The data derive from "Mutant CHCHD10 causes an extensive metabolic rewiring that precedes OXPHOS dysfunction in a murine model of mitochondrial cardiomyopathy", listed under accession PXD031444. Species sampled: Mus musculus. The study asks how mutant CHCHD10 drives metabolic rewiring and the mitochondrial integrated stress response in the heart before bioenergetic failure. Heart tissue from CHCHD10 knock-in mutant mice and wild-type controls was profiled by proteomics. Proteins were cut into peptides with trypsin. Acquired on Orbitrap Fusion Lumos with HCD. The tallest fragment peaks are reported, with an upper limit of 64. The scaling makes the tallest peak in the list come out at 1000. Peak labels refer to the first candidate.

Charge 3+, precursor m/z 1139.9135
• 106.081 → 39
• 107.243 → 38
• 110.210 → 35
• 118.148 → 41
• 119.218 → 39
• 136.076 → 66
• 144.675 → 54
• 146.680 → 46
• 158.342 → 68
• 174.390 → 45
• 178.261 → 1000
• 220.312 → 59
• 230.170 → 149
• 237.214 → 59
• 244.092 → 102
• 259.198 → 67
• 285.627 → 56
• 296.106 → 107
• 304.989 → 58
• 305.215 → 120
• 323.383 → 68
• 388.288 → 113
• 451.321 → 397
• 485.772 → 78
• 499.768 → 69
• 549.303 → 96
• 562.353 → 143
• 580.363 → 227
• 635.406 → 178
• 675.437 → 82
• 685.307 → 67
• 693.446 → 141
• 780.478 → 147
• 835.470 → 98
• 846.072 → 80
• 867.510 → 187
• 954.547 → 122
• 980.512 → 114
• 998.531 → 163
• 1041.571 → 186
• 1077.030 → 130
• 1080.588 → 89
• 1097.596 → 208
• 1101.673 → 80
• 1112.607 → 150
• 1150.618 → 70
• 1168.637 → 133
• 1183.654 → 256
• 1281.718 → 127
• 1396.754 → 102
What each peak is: y1 +K(tmtpro) 451.321; y2 +E 580.363; y3 +L 693.446; y4 +S 780.478; y5 +S 867.510; y6 +S 954.547; y7 +S 1041.571; y8 +A 1112.607; y9 +A 1183.654; b2 +EK(tmtpro) 562.353; b3 +L 675.437; b4 +C(cam) 835.470; b5 +Y 998.531; b5(2+) 499.768; b6 +V 1097.596; b6(2+) 549.303; b7 +A 1168.637; b8 +L 1281.718; b9 +D 1396.754; b5-18 980.512; b7-18 1150.618; internal-EN 244.092; immonium Y 136.076; cleaved tag 305.215
Assignment: EK(tmtpro)LC(cam)YVALDFENEM(ox)ATAASSSSLEK(tmtpro)
Probability: 99%
Other contenders: -
PTMs: a TMTpro tag on K2, carbamidomethylation on C4, oxidation on M14 and a TMTpro tag on K25
Theoretical neutral mass: 3416.6977 Da
Error: +6.1 ppm
Share of listed intensity explained: 55%
Bond coverage: 17 of 24
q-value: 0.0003
Precursor neutral mass: 3416.719 Da
Order not shown by the fragments: E1-K2, F10-T16